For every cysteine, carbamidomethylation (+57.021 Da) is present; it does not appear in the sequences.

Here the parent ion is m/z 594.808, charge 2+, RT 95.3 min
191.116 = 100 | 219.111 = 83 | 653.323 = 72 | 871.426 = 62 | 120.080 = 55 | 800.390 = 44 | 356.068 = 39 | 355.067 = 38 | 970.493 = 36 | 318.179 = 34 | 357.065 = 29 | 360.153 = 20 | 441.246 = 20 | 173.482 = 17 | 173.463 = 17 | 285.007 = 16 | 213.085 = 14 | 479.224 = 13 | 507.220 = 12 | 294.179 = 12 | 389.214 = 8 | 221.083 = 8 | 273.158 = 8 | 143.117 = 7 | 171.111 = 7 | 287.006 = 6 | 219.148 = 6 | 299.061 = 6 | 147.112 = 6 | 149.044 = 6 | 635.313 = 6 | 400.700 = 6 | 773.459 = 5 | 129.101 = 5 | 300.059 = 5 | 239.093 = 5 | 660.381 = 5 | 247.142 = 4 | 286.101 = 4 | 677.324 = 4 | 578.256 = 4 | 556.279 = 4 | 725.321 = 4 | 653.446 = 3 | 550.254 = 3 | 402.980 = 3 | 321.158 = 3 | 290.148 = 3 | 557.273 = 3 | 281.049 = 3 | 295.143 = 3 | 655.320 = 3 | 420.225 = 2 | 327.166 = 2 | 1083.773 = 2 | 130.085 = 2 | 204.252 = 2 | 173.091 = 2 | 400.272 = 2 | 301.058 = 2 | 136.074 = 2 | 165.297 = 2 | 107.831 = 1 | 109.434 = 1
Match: AFVAFPDFFK
ID confidence: very strong
Theoretical neutral mass: 1187.6015 Da | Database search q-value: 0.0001
Matched peaks: imm. F = 120.080, y1-H2O = 129.101, y1-NH3 = 130.085, VA-CO internal = 143.117, y1 = 147.112, VA internal = 171.111, a2 = 191.116, PD internal = 213.085, b2 = 219.111, FV-CO internal = 219.148, FV internal = 247.142, y2 = 294.179, FF internal = 295.143, b3 = 318.179, y5++ = 327.166, FPD internal = 360.153, b4 = 389.214, y6++ = 400.700, y3 = 441.246, FPDF internal = 507.220, y4 = 556.279, y5-H2O = 635.313, y5 = 653.323, y6 = 800.390, y7 = 871.426, y8 = 970.493

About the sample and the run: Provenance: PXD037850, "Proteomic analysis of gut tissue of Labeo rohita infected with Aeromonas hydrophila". Sample: Labeo rohita. Sample conditions: material: intestine tissue; treatment: vehicle (PBS injection); time: 48 hours post infection. Proteolysis: trypsin. MS instrument: Orbitrap Fusion | fragmentation: HCD.